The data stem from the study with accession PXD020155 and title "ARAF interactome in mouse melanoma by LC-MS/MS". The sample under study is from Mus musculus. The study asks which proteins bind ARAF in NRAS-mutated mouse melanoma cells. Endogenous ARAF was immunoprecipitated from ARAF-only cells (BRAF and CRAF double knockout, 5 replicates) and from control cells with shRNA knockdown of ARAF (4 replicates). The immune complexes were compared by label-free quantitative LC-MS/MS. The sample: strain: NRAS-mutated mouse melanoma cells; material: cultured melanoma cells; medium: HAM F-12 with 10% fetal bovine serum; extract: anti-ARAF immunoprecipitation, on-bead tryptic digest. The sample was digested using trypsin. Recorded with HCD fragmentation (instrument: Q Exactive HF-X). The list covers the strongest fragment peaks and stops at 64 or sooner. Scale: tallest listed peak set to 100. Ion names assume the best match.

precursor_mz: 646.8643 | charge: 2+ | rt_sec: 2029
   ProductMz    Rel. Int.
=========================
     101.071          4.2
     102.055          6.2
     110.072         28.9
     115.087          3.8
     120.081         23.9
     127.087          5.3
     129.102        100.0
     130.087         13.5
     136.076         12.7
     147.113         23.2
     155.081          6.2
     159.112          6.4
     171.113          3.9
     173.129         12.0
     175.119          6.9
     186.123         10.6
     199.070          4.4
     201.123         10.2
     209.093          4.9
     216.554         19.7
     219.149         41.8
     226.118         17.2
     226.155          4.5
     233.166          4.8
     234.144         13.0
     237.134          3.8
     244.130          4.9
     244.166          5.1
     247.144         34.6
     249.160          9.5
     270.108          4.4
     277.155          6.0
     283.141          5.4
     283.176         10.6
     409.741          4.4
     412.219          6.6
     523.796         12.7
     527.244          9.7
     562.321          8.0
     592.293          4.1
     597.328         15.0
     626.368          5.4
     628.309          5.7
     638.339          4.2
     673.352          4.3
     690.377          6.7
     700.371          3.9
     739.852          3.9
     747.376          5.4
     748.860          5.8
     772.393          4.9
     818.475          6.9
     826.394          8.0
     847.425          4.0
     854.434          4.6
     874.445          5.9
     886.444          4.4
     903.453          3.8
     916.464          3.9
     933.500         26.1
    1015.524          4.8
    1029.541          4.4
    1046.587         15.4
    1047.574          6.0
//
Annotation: 101.07 Q immonium, 120.08 F immonium, 129.10 y(1)-H2O, 130.09 y(1)-NH3, 147.11 y(1), 219.15 a(2), 234.14 y(2), 247.14 b(2), 409.74 y(7)^2, 523.80 y(9)^2, 562.32 y(5), 597.33 y(10)^2, 673.35 y(6)-NH3, 690.38 y(6), 818.48 y(7), 933.50 y(8), 1046.59 y(9)
Proposed peptides:
- VFIDKQTNLSK, probability 0.99
Formula: C58H97N15O18 | Bonds covered: 8 of 10 | Order not fixed by the main ion series: T7-L9